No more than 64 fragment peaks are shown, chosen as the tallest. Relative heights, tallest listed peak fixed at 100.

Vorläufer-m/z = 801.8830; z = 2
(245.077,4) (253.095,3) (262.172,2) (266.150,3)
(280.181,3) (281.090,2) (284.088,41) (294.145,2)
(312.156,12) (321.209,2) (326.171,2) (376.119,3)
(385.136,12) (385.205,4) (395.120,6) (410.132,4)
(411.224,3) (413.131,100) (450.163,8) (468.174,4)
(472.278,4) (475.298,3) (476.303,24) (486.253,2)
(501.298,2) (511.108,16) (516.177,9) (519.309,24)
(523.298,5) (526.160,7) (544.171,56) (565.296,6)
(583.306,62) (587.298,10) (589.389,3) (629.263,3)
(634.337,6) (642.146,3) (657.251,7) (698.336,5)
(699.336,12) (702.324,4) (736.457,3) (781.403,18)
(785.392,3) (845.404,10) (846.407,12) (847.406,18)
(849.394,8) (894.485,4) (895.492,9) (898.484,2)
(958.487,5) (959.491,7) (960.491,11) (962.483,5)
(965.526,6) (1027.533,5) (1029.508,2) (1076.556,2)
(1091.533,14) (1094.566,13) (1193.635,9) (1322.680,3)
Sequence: S[+79.9663]IEVENDFLPVEK[+4.0251]
Match confidence: 0.90
Calculated mass: 1601.7528 Da
Precursor mass error: -0.8 ppm
Source protein: SH3 domain-containing kinase-binding protein 1 (SH3KBP1, Q96B97)
Residues the ladder does not order: S1-I2, N6-D7, P10-V11, E12-K13
Assigned peaks: 253.095 (a2); 262.172 (y2-H2O); 280.181 (y2); 281.090 (b2); 312.156 (b3-H3PO4); 410.132 (b3); 411.224 (b4-H3PO4); 476.303 (y4); 589.389 (y5); 736.457 (y6); 965.526 (y8); 1076.556 (y9-H2O); 1094.566 (y9); 1193.635 (y10); 1322.680 (y11)

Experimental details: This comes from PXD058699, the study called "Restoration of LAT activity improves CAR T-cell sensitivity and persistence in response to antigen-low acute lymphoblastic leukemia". In terms of species, the sample is from Homo sapiens. The peptides come from proteins digested with trypsin. Mass spectrometer: Q Exactive HF-X. Note that fragments of known charge are reported as if singly charged.